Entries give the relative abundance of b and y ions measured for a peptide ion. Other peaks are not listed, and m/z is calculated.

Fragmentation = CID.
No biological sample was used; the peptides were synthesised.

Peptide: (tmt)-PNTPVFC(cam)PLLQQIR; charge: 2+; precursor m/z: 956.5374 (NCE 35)
1) 416.262(2) (y(3))
2) 441.266(18) (b(2))
3) 514.289(27) (y(8) 2+)
4) 542.314(28) (b(3))
5) 544.320(6) (y(4))
6) 639.366(1) (b(4))
7) 657.404(5) (y(5))
8) 738.435(22) (b(5))
9) 770.488(1) (y(6))
10) 867.541(26) (y(7))
11) 885.503(21) (b(6))
12) 1027.572(22) (y(8))
13) 1045.534(27) (b(7))
14) 1174.640(24) (y(9))
15) 1255.671(12) (b(9))
16) 1273.708(6) (y(10))
17) 1368.755(14) (b(10))
18) 1370.761(100) (y(11))
19) 1471.809(9) (y(12))
20) 1496.813(6) (b(11))
21) 1585.852(6) (y(13))
22) 1624.872(3) (b(12))
23) 1737.956(10) (b(13))

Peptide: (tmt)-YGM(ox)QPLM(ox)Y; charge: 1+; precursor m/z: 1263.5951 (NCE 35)
1) 393.234(5) (b(1))
2) 450.255(11) (b(2))
3) 539.253(17) (y(4))
4) 597.290(15) (b(3))
5) 667.312(4) (y(5))
6) 725.349(100) (b(4))
7) 814.347(2) (y(6))
8) 822.402(3) (b(5))
9) 871.369(37) (y(7))
10) 935.486(47) (b(6))
11) 1082.521(85) (b(7))

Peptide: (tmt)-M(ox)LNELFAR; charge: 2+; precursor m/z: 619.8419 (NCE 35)
1) 175.119(5) (y(1))
2) 246.156(2) (y(2))
3) 377.206(18) (b(1))
4) 393.224(5) (y(3))
5) 490.290(7) (b(2))
6) 506.309(100) (y(4))
7) 604.333(14) (b(3))
8) 635.351(5) (y(5))
9) 733.375(70) (b(4))
10) 749.394(14) (y(6))
11) 846.459(34) (b(5))
12) 862.478(27) (y(7))
13) 993.528(20) (b(6))
14) 1064.565(27) (b(7))

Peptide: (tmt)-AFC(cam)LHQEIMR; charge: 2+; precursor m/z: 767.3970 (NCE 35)
1) 301.207(27) (b(1))
2) 306.159(4) (y(2))
3) 407.205(2) (y(6) 2+)
4) 419.243(25) (y(3))
5) 429.728(11) (b(5) 2+)
6) 448.276(17) (b(2))
7) 493.758(32) (b(6) 2+)
8) 543.763(1) (y(8) 2+)
9) 548.286(16) (y(4))
10) 558.279(100) (b(7) 2+)
11) 608.306(37) (b(3))
12) 614.821(57) (b(8) 2+)
13) 617.297(6) (y(9) 2+)
14) 676.345(24) (y(5))
15) 680.341(17) (b(9) 2+)
16) 721.390(60) (b(4))
17) 813.404(42) (y(6))
18) 858.449(36) (b(5))
19) 926.488(22) (y(7))
20) 986.508(21) (b(6))
21) 1086.518(33) (y(8))
22) 1115.551(31) (b(7))
23) 1228.635(14) (b(8))
24) 1233.587(46) (y(9))
25) 1359.675(18) (b(9))

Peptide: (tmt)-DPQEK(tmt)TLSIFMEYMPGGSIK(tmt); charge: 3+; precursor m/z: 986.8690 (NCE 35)
1) 345.197(15) (b(1))
2) 376.276(12) (y(1))
3) 394.247(4) (y(6) 2+)
4) 489.360(5) (y(2))
5) 541.299(2) (y(8) 2+)
6) 570.308(4) (b(3))
7) 579.332(10) (b(6) 2+)
8) 633.413(4) (y(4))
9) 635.874(9) (b(7) 2+)
10) 671.341(2) (y(10) 2+)
11) 679.390(9) (b(8) 2+)
12) 690.435(8) (y(5))
13) 699.351(3) (b(4))
14) 735.932(28) (b(9) 2+)
15) 744.875(8) (y(11) 2+)
16) 787.488(72) (y(6))
17) 809.466(10) (b(10) 2+)
18) 874.987(26) (b(11) 2+)
19) 901.475(9) (y(14) 2+)
20) 918.528(23) (y(7))
21) 939.508(53) (b(12) 2+)
22) 1021.039(92) (b(13) 2+)
23) 1081.591(15) (y(8))
24) 1086.560(100) (b(14) 2+)
25) 1130.628(2) (y(16) 2+)
26) 1163.597(3) (b(16) 2+)
27) 1195.149(2) (y(17) 2+)
28) 1210.634(5) (y(9))
29) 1259.178(2) (y(18) 2+)
30) 1292.166(6) (b(19) 2+)
31) 1307.705(14) (y(19) 2+)
32) 1341.674(8) (y(10))
33) 1470.857(4) (b(9))
34) 1488.743(5) (y(11))
35) 1601.827(2) (y(12))
36) 1748.966(2) (b(11))

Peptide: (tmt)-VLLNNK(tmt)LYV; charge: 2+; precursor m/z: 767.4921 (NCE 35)
1) 329.239(20) (b(1))
2) 394.234(1) (y(3))
3) 442.323(22) (b(2))
4) 555.407(17) (b(3))
5) 570.879(63) (b(6) 2+)
6) 627.421(72) (b(7) 2+)
7) 669.450(9) (b(4))
8) 708.953(100) (b(8) 2+)
9) 751.492(8) (y(4))
10) 783.493(5) (b(5))
11) 865.534(10) (y(5))
12) 979.577(25) (y(6))
13) 1092.661(21) (y(7))
14) 1205.745(33) (y(8))

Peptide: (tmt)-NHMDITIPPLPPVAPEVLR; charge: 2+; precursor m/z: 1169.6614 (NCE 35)
1) 481.272(2) (b(2))
2) 612.313(2) (b(3))
3) 613.367(2) (y(5))
4) 684.404(1) (y(6))
5) 727.339(20) (b(4))
6) 840.424(10) (b(5))
7) 880.525(1) (y(8))
8) 941.471(14) (b(6))
9) 977.578(19) (y(9))
10) 1026.063(5) (b(17) 2+)
11) 1054.555(41) (b(7))
12) 1090.662(1) (y(10))
13) 1151.608(5) (b(8))
14) 1187.715(4) (y(11))
15) 1284.767(100) (y(12))
16) 1361.745(3) (b(10))
17) 1397.851(4) (y(13))
18) 1498.899(7) (y(14))
19) 1611.983(8) (y(15))
20) 1727.010(3) (y(16))

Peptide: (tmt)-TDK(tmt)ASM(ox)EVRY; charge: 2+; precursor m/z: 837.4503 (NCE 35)
1) 331.218(3) (b(1))
2) 338.182(3) (y(2))
3) 437.251(83) (y(3))
4) 446.245(51) (b(2))
5) 481.290(1) (b(5) 2+)
6) 554.807(1) (b(6) 2+)
7) 566.293(6) (y(4))
8) 614.831(100) (y(8) 2+)
9) 619.329(3) (b(7) 2+)
10) 668.863(6) (b(8) 2+)
11) 672.345(7) (y(9) 2+)
12) 713.329(5) (y(5))
13) 746.913(51) (b(9) 2+)
14) 800.361(7) (y(6))
15) 803.503(9) (b(3))
16) 871.398(6) (y(7))
17) 874.540(7) (b(4))
18) 961.572(5) (b(5))
19) 1108.607(2) (b(6))
20) 1228.656(30) (y(8))
21) 1237.650(39) (b(7))
22) 1336.718(3) (b(8))
23) 1343.683(3) (y(9))

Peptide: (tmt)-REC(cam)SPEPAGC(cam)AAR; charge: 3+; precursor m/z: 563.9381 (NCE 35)
1) 175.119(4) (y(1))
2) 193.639(1) (b(1) 2+)
3) 246.156(3) (y(2))
4) 258.161(4) (b(2) 2+)
5) 317.193(2) (y(3))
6) 338.176(5) (b(3) 2+)
7) 351.671(24) (y(7) 2+)
8) 381.692(13) (b(4) 2+)
9) 386.271(3) (b(1))
10) 416.193(3) (y(8) 2+)
11) 430.218(8) (b(5) 2+)
12) 464.719(2) (y(9) 2+)
13) 477.224(4) (y(4))
14) 494.740(100) (b(6) 2+)
15) 515.314(5) (b(2))
16) 534.245(35) (y(5))
17) 543.266(17) (b(7) 2+)
18) 578.785(9) (b(8) 2+)
19) 605.282(14) (y(6))
20) 607.295(9) (b(9) 2+)
21) 687.311(16) (b(10) 2+)
22) 702.335(100) (y(7))
23) 722.829(23) (b(11) 2+)
24) 758.348(25) (b(12) 2+)
25) 762.377(3) (b(4))
26) 831.378(4) (y(8))
27) 928.431(14) (y(9))
28) 988.472(10) (b(6))
29) 1015.463(2) (y(10))

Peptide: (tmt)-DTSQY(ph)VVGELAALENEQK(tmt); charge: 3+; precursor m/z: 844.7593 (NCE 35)
1) 345.197(3) (b(1))
2) 376.276(85) (y(1))
3) 495.277(3) (y(6) 2+)
4) 504.334(56) (y(2))
5) 530.795(6) (y(7) 2+)
6) 566.314(6) (y(8) 2+)
7) 622.856(3) (y(9) 2+)
8) 633.377(38) (y(3))
9) 661.335(6) (b(4))
10) 687.377(9) (y(10) 2+)
11) 715.888(9) (y(11) 2+)
12) 747.420(100) (y(4))
13) 765.422(18) (y(12) 2+)
14) 814.956(24) (y(13) 2+)
15) 876.462(97) (y(5))
16) 904.365(15) (b(5))
17) 936.471(6) (y(14) 2+)
18) 989.547(41) (y(6))
19) 1000.501(6) (y(15) 2+)
20) 1003.434(32) (b(6))
21) 1044.017(21) (y(16) 2+)
22) 1060.584(29) (y(7))
23) 1094.540(6) (y(17) 2+)
24) 1102.502(47) (b(7))
25) 1131.621(18) (y(8))
26) 1159.523(9) (b(8))
27) 1288.566(26) (b(9))
28) 1401.650(18) (b(10))
29) 1472.687(15) (b(11))
30) 1543.724(18) (b(12))
31) 1656.808(6) (b(13))
32) 1785.851(3) (b(14))

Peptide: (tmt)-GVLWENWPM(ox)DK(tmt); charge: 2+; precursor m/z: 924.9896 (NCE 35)
1) 287.192(10) (b(1))
2) 376.276(100) (y(1))
3) 386.260(31) (b(2))
4) 491.303(17) (y(2))
5) 499.344(48) (b(3))
6) 638.338(3) (y(3))
7) 675.821(21) (y(8) 2+)
8) 685.423(38) (b(4))
9) 735.391(38) (y(4))
10) 781.897(3) (y(10) 2+)
11) 814.466(52) (b(5))
12) 928.509(14) (b(6))
13) 1035.513(21) (y(6))
14) 1114.588(45) (b(7))
15) 1164.556(17) (y(7))
16) 1350.635(24) (y(8))
17) 1358.677(3) (b(9))
18) 1463.719(17) (y(9))
19) 1473.703(55) (b(10))

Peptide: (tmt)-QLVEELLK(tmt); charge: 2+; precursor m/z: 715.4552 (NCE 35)
1) 358.229(84) (b(1))
2) 376.276(73) (y(1))
3) 471.313(100) (b(2))
4) 489.360(59) (y(2))
5) 536.844(2) (y(7) 2+)
6) 570.381(73) (b(3))
7) 602.444(80) (y(3))
8) 699.424(65) (b(4))
9) 731.486(53) (y(4))
10) 828.466(71) (b(5))
11) 860.529(94) (y(5))
12) 941.551(65) (b(6))
13) 959.597(78) (y(6))
14) 1054.635(53) (b(7))
15) 1072.682(75) (y(7))

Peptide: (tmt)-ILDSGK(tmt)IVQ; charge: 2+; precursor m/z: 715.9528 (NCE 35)
1) 343.254(12) (b(1))
2) 456.338(7) (b(2))
3) 536.842(27) (b(6) 2+)
4) 571.365(53) (b(3))
5) 593.384(58) (b(7) 2+)
6) 642.918(100) (b(8) 2+)
7) 658.397(4) (b(4))
8) 773.508(4) (y(5))
9) 860.540(46) (y(6))
10) 975.567(12) (y(7))
11) 1072.677(2) (b(6))
12) 1088.651(19) (y(8))
13) 1185.761(1) (b(7))
14) 1284.829(1) (b(8))